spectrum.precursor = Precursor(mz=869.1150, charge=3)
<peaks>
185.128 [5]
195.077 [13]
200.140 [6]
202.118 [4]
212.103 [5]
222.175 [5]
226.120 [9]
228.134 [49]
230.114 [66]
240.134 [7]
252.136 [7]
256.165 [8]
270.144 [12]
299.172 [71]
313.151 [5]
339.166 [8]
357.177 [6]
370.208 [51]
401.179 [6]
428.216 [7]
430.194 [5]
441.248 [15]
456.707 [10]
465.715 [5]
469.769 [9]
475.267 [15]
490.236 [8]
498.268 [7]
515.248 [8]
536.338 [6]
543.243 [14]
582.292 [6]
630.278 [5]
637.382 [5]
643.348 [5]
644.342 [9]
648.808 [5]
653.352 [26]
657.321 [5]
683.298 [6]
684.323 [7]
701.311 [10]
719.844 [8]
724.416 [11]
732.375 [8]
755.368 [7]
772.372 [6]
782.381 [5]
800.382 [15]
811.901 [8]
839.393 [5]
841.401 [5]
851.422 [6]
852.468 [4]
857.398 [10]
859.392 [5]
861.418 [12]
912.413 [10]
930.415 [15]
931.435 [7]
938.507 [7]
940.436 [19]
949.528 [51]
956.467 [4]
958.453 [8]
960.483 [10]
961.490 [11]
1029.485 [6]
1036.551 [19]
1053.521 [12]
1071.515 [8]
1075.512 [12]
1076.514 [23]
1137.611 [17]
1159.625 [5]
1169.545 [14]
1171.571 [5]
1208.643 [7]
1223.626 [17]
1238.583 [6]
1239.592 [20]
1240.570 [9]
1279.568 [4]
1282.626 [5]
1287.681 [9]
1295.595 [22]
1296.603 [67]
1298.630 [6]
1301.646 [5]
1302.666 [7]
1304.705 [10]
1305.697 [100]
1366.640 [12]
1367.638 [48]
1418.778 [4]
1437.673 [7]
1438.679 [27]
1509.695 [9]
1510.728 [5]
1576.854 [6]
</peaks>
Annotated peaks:
* 222.18 = y2
* 536.34 = y5
* 637.38 = y6
* 724.42 = y7
* 852.47 = y8
* 949.53 = y9
* 475.27 = y9++
* 1036.55 = y10
* 1137.61 = y11
* 1208.64 = y12
* 1305.70 = y13
* 653.35 = y13++
* 1418.78 = y14
* 1576.85 = y16
* 230.11 = b2
* 657.32 = b7
* 930.42 = b10
* 1029.49 = b11
* 1287.68 = y13-H2O
* 644.34 = y13-H2O++
* 212.10 = b2-H2O
* 912.41 = b10-H2O
* 1169.55 = b13-H2O
* 1282.63 = b14-H2O
* 202.12 = a2
* 299.17 = a3
* 228.13 = int. AVG
* 252.14 = int. PAT-H2O
* 270.14 = int. PAT
* 313.15 = int. QPS
* 357.18 = int. PATS
* 428.22 = int. PSSGV
* 543.24 = int. PSSGVD
* 582.29 = int. PATSPQ
Putative peptide: TQPSSGVDSAVGTLPATSPQSTSVQAK(+4) 99%
Error: +2.0 ppm
Bonds covered: 15 of 26
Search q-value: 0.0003
Protein: Treacle protein (TCOF1, Q13428)
Taxon: Homo sapiens
Residues the ladder does not order: T1-Q2, P3-V7, D8-A10, G12-T13, S23-Q25, A26-K27

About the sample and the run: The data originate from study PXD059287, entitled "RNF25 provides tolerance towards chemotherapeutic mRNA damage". The sample derives from Homo sapiens. The sample: strain: HAP1; material: cells; dose: 5 µM; time: 4 hours; extract: diGly (ubiquitin remnant) peptide enrichment. The protease used was trypsin. Spectra from Q Exactive Plus, fragmentation method HCD.